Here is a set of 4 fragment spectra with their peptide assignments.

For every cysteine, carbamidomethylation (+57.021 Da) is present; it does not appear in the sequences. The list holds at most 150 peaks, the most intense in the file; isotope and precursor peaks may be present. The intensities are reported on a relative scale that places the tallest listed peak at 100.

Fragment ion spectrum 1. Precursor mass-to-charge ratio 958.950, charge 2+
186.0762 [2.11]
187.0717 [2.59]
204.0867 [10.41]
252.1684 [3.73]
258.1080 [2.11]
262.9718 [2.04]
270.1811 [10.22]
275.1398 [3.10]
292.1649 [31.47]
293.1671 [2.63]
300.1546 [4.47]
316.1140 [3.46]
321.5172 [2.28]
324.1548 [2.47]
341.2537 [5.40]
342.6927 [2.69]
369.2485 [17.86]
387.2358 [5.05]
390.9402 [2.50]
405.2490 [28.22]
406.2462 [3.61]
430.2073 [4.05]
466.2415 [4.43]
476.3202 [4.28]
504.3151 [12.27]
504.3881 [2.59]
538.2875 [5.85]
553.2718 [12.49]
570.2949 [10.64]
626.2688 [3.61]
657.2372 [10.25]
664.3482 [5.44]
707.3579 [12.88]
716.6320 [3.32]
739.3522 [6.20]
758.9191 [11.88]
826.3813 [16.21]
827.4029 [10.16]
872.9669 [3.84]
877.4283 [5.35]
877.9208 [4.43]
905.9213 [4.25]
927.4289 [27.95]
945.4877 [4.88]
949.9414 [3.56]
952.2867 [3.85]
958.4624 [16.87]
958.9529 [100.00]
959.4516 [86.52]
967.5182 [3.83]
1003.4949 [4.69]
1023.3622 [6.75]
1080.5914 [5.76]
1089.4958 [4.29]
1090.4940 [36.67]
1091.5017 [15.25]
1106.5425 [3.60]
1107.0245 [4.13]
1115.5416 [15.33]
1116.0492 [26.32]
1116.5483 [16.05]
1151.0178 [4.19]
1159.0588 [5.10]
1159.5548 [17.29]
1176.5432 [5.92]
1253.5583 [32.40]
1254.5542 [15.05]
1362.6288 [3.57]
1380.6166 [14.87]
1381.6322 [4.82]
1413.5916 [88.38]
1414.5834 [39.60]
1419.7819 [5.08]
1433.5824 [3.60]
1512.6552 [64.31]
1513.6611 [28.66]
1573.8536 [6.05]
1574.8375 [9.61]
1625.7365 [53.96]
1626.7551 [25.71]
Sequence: YKLVCYYTSWSQYR 0.99
PTMs: only the fixed ones
Annotated peaks:
958.9529 → parent²⁺
1413.5916 → y10
959.4516 → parent²⁺+i
1512.6552 → y11
1625.7365 → y12
1414.5834 → y10+i
1090.4940 → y8
1253.5583 → y9
292.1649 → b2
1513.6611 → y11+i
405.2490 → b3
927.4289 → y7
826.3813 → y6
1091.5017 → y8+i
1254.5542 → y9+i
553.2718 → y4
504.3151 → b4
827.4029 → b6
739.3522 → y5
664.3482 → b5
341.2537 → int. KLV
877.4283 → y13²⁺
387.2358 → b3-H2O
466.2415 → y3
476.3202 → a4
949.9414 → parent-H2O²⁺
275.1398 → b2-NH3
293.1671 → b2+i

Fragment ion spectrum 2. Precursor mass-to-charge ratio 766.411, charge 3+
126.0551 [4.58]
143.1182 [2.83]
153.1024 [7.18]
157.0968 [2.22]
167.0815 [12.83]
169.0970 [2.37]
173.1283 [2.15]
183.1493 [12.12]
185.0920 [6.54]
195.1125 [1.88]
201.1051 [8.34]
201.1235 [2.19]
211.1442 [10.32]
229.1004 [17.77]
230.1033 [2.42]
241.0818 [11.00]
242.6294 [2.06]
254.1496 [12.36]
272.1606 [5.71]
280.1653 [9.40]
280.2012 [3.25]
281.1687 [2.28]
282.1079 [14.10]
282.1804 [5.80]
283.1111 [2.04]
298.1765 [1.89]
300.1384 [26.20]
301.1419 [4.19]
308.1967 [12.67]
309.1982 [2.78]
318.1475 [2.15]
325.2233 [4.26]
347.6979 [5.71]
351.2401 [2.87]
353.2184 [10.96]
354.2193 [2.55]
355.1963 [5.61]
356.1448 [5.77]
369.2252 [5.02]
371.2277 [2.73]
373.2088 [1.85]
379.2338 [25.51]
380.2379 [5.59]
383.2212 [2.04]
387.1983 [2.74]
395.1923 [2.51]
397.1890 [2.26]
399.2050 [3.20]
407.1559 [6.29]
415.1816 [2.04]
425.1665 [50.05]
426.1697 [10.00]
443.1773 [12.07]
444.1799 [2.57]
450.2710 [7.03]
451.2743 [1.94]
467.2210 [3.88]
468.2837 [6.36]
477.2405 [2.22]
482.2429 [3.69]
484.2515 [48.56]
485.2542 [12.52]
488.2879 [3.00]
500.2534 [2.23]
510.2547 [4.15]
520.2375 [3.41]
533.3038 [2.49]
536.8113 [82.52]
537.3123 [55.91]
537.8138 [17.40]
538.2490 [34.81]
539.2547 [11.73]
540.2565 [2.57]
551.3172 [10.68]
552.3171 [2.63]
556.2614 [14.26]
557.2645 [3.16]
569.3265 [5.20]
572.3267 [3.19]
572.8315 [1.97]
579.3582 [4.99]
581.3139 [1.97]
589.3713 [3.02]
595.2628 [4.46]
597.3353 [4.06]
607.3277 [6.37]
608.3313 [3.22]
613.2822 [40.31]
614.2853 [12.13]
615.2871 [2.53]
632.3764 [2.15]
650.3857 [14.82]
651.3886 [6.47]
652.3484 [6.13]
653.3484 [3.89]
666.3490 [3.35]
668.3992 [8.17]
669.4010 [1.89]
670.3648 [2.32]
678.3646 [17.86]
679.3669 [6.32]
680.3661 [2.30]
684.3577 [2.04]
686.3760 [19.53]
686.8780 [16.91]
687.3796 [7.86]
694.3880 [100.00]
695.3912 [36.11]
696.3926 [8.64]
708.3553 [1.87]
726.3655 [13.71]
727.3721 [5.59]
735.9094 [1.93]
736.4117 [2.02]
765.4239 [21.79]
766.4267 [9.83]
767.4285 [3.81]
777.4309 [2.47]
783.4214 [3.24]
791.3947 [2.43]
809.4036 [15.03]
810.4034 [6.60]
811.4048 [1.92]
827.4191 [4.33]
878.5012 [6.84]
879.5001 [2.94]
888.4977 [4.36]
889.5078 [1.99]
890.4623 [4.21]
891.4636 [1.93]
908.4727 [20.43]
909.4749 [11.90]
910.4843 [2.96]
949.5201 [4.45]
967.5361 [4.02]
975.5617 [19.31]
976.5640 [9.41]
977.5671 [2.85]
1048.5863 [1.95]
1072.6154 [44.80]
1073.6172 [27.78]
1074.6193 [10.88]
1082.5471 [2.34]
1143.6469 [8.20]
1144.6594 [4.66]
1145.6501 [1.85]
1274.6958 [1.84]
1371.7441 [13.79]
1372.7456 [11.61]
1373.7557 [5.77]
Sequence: (ac)-TDPSLGLTVPMAPPLAPLPPRD 0.99
PTMs: acetylation on the N-terminus
Annotated peaks:
694.3880 → y6
536.8113 → y10²⁺
537.3123 → y10²⁺+i
425.1665 → b4-H2O
484.2515 → y4
1072.6154 → y10
613.2822 → b6
695.3912 → y6+i
538.2490 → b5-H2O
1073.6172 → y10+i
300.1384 → int. PMA
379.2338 → int. APPL
908.4727 → b9-H2O
686.3760 → y13²⁺
975.5617 → y9
229.1004 → int. PM
537.8138 → y10²⁺+2i
686.8780 → y13²⁺+i
809.4036 → b8-H2O
556.2614 → b5
1371.7441 → y13
726.3655 → b7
167.0815 → int. PS-H2O
308.1967 → int. PPL
485.2542 → y4+i
254.1496 → int. GLT-H2O
614.2853 → b6+i
183.1493 → int. PL-CO
443.1773 → b4
909.4749 → b9-H2O+i
539.2547 → b5-H2O+i
1372.7456 → y13+i
241.0818 → b2-H2O
1074.6193 → y10+2i
211.1442 → int. PL
426.1697 → b4-H2O+i
976.5640 → y9+i
280.1653 → int. PSL-H2O
696.3926 → y6+2i
201.1051 → int. PM-CO
1143.6469 → y11
687.3796 → y13²⁺+2i
878.5012 → y8
810.4034 → b8-H2O+i
185.0920 → int. PS
607.3277 → int. PMAPPL
468.2837 → int. PSLGL
282.1804 → int. PLA
1373.7557 → y13+2i
356.1448 → b3
272.1606 → int. GLT
347.6979 → y6²⁺
355.1963 → int. PSLG
380.2379 → int. APPL+i
727.3721 → b7+i
569.3265 → int. PSLGLT
1144.6594 → y11+i
827.4191 → b8
301.1419 → int. PMA+i
597.3353 → y5
467.2210 → y4-NH3
608.3313 → int. PMAPPL+i
399.2050 → int. VPMA
572.3267 → y11²⁺
557.2645 → b5+i
589.3713 → int. PPLAPL
488.2879 → y9²⁺
910.4843 → b9-H2O+2i
879.5001 → y8+i
977.5671 → y9+2i
309.1982 → int. PPL+i
387.1983 → y3
371.2277 → int. SLGL
540.2565 → b5-H2O+2i
444.1799 → b4+i
615.2871 → b6+2i
777.4309 → y15-H2O²⁺
230.1033 → int. PM+i
169.0970 → int. AP
281.1687 → int. PSL-H2O+i
397.1890 → int. PMAP
157.0968 → int. PS-CO
201.1235 → int. SL
173.1283 → int. SL-CO
242.6294 → y4²⁺
415.1816 → a4
736.4117 → y14²⁺+i
572.8315 → y11²⁺+i
735.9094 → y14²⁺
811.4048 → b8-H2O+2i
298.1765 → int. PSL
195.1125 → int. PP
708.3553 → b7-H2O
1274.6958 → y12

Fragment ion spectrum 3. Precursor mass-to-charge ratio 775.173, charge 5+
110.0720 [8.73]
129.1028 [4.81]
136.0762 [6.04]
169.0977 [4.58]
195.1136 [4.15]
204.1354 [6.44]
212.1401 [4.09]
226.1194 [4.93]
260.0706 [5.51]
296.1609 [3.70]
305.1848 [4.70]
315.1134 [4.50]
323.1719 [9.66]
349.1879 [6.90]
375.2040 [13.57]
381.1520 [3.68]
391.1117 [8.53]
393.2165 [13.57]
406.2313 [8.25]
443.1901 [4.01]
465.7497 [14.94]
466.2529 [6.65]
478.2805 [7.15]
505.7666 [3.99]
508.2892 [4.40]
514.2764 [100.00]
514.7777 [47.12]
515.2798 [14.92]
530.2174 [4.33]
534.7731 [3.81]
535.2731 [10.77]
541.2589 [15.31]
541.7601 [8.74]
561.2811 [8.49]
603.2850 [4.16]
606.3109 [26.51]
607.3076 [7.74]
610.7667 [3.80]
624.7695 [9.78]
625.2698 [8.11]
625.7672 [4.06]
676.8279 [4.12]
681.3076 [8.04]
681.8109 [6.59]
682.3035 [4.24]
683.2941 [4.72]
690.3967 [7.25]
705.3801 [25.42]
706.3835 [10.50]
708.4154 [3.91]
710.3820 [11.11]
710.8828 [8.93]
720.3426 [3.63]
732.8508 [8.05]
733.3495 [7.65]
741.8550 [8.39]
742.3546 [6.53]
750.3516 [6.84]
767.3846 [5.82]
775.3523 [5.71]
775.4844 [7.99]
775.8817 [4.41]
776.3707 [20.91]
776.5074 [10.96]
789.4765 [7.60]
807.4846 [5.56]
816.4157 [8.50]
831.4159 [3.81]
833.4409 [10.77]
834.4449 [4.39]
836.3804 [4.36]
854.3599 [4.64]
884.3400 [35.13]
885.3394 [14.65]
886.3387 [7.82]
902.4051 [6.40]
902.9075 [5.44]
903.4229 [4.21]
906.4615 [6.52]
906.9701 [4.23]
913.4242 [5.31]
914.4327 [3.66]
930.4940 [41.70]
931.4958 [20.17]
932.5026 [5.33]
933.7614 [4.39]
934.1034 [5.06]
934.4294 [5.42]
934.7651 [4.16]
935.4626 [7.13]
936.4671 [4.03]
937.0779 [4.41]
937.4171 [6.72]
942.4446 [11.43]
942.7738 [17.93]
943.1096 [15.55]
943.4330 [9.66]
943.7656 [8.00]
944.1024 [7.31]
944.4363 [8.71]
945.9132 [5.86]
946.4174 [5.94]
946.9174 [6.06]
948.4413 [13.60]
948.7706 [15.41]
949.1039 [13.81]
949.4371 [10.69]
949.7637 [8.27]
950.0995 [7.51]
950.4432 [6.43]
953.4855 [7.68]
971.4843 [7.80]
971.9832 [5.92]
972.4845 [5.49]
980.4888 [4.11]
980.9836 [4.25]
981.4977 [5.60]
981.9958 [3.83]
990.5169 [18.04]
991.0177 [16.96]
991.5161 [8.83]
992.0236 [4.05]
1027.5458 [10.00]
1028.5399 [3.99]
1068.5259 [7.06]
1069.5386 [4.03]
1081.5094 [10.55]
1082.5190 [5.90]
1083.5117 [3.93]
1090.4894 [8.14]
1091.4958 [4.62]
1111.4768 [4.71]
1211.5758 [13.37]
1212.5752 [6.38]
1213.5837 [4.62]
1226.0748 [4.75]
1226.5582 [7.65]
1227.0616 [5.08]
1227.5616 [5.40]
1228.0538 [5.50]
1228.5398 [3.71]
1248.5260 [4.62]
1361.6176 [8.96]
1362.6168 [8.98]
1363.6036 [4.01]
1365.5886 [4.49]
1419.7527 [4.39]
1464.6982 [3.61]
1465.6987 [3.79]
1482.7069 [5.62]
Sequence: (ac)-SGMISAHCNLHLPGSSNSPASAPHPPPTPPQVAETTGK 0.90
PTMs: acetylation on the N-terminus
Annotated peaks:
514.2764 → y10²⁺
514.7777 → y10²⁺+i
930.4940 → y9
606.3109 → y6
705.3801 → y7
931.4958 → y9+i
990.5169 → y20²⁺
991.0177 → y20²⁺+i
465.7497 → y9²⁺
515.2798 → y10²⁺+2i
393.2165 → int. PPPT
710.3820 → y14²⁺
535.2731 → y5
833.4409 → y8
706.3835 → y7+i
1027.5458 → y10
323.1719 → int. PPQ
710.8828 → y14²⁺+i
991.5161 → y20²⁺+2i
110.0720 → Imm-H
816.4157 → y8-NH3
561.2811 → int. PASAPH
406.2313 → y4
478.2805 → int. NLHL
750.3516 → b14-H2O²⁺
466.2529 → y9²⁺+i
906.4615 → y18²⁺
204.1354 → y2
932.5026 → y9+2i
226.1194 → int. PQ
129.1028 → y1-H2O
305.1848 → y3
169.0977 → int. PA
834.4449 → y8+i
1419.7527 → y14
906.9701 → y18²⁺+i
195.1136 → int. PP
992.0236 → y20²⁺+3i
443.1901 → int. PGSSN
505.7666 → y10-NH3²⁺
1028.5399 → y10+i
296.1609 → int. PPT

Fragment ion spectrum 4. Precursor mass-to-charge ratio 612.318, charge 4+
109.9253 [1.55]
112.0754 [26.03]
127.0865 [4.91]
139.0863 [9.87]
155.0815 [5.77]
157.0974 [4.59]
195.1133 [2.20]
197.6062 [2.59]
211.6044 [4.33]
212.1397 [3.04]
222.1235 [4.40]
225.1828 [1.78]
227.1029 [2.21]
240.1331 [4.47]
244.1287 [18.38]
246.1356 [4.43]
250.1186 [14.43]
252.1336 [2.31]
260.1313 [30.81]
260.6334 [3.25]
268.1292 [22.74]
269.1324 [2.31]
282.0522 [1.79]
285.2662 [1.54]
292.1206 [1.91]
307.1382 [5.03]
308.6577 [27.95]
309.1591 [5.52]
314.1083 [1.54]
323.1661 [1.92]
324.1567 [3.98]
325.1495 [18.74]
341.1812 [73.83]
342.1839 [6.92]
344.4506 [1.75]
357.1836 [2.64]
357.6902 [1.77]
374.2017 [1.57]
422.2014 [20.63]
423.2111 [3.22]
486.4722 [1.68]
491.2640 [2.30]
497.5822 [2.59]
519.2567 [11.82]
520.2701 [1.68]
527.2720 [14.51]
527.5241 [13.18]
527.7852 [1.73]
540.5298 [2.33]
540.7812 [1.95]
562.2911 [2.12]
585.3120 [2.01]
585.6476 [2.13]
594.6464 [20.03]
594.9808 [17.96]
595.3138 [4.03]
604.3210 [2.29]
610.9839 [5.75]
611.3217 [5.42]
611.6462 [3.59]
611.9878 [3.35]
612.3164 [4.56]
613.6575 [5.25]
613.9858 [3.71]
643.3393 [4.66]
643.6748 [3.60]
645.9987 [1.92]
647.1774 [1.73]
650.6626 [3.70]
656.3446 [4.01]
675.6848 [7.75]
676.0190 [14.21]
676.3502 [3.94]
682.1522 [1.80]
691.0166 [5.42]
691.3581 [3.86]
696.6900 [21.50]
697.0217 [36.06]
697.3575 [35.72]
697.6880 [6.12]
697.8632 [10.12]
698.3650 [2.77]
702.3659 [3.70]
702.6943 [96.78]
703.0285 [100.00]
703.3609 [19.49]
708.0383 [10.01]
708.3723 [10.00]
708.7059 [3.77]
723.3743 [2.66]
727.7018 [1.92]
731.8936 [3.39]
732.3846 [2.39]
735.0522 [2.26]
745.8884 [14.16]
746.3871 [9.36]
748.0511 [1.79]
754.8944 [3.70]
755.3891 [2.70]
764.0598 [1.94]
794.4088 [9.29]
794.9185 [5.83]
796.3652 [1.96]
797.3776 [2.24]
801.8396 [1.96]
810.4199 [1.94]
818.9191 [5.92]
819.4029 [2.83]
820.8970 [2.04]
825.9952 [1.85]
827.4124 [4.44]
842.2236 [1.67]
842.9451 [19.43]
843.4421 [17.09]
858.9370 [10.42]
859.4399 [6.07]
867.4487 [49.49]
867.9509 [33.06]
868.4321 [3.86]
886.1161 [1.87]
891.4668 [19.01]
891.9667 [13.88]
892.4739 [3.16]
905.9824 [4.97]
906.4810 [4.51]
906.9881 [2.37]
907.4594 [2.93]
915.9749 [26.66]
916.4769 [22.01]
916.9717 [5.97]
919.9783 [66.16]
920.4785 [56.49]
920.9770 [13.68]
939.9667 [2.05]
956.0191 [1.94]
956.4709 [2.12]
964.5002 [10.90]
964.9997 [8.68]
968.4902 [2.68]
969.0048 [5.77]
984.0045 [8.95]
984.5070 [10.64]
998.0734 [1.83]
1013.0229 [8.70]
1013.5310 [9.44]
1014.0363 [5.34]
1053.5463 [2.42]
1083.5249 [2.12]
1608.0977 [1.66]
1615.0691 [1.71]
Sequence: (ac)-PQGPPPPPQGGRPHRPPQGQPPQ 0.90
PTMs: acetylation on the N-terminus
Annotated peaks:
703.0285 → b20³⁺+i
702.6943 → b20³⁺
341.1812 → y3
867.4487 → y16²⁺
867.9509 → y16²⁺+i
915.9749 → y17²⁺
112.0754 → a1
268.1292 → b2
916.4769 → y17²⁺+i
422.2014 → b4
703.3609 → b20³⁺+2i
325.1495 → b3
244.1287 → y2
250.1186 → b2-H2O
676.0190 → y19³⁺+i
519.2567 → b5
964.5002 → y18²⁺
858.9370 → y16-NH3²⁺
708.0383 → y20³⁺
708.3723 → y20³⁺+i
1013.5310 → y19²⁺+i
1013.0229 → y19²⁺
964.9997 → y18²⁺+i
675.6848 → y19³⁺
342.1839 → y3+i
859.4399 → y16-NH3²⁺+i
916.9717 → y17²⁺+2i
818.9191 → y15²⁺
155.0815 → int. GP
1014.0363 → y19²⁺+2i
307.1382 → b3-H2O
127.0865 → int. GP-CO
643.3393 → y18³⁺
612.3164 → parent⁴⁺
240.1331 → a2
324.1567 → y3-NH3
676.3502 → y19³⁺+2i
708.7059 → y20³⁺+2i
754.8944 → y14²⁺
643.6748 → y18³⁺+i
907.4594 → y17-NH3²⁺
755.3891 → y14²⁺+i
1053.5463 → b20²⁺
269.1324 → b2+i
252.1336 → int. GPP
491.2640 → a5
735.0522 → b21³⁺
227.1029 → y2-NH3
195.1133 → int. PP
810.4199 → b8

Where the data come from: This one is from Homo sapiens. Fragmentation = HCD.